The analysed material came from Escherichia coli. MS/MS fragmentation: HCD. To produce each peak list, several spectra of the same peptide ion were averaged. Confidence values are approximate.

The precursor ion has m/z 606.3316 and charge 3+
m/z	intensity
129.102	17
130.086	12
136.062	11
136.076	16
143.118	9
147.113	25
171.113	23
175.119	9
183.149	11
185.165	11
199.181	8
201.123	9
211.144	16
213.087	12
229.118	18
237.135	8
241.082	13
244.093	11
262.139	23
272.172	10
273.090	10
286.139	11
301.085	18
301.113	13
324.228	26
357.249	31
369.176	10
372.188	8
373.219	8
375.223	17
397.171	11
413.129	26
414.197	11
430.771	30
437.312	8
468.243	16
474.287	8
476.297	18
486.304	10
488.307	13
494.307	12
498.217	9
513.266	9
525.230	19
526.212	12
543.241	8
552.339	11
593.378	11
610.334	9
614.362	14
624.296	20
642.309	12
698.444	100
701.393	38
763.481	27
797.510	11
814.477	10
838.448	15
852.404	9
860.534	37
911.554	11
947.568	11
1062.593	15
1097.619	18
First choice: QEDGLVLDSPGLVHPLK
Certainty: 0.99
Other contenders: none in contention
Modified residues: none
Formula: C81H133N21O26
Theoretical neutral mass: 1815.9731 Da
Cleavages seen: 10 of 16
Taxon: Escherichia coli
Fragment assignments: 129.102: y1-18; 130.086: y1-17; 147.113: y1; 241.082: b2-17; 286.139: internal DGL; 357.249: y3; 413.129: b4-17; 430.771: y8(2+); 474.287: y9(2+); 476.297: y4-18; 494.307: y4; 525.230: b5-18; 526.212: b5-17; 543.241: b5; 593.378: y5; 624.296: b6-18; 642.309: b6; 763.481: y7; 852.404: b8-18; 860.534: y8; 947.568: y9; 1062.593: y10